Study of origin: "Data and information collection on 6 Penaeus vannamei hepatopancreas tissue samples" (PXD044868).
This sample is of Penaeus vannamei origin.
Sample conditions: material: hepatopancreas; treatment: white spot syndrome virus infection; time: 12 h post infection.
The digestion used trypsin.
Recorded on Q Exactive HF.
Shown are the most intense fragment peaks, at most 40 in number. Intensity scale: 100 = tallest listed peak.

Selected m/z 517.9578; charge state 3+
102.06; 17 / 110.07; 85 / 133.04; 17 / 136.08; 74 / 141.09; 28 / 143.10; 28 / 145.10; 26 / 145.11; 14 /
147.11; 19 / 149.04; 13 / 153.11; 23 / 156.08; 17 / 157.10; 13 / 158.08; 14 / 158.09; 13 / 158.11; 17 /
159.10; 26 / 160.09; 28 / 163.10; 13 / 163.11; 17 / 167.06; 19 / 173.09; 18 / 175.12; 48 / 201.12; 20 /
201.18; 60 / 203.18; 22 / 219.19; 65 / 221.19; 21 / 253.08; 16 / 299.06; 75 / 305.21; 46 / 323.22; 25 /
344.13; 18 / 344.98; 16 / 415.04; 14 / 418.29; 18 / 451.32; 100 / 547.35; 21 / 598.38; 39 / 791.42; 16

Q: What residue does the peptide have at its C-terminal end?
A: Lysine, symbol K.

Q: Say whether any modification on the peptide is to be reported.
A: Yes. Modification list: an iTRAQ 8-plex tag on K2 and an iTRAQ 8-plex tag on K7.

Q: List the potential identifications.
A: NK(itraq8)EDYFK(itraq8) [almost certain, 98%]

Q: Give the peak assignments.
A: 451.32 is y1, 136.08 is imm Y, 598.38 is y2, 547.35 is b2, 102.06 is imm E, 791.42 is b4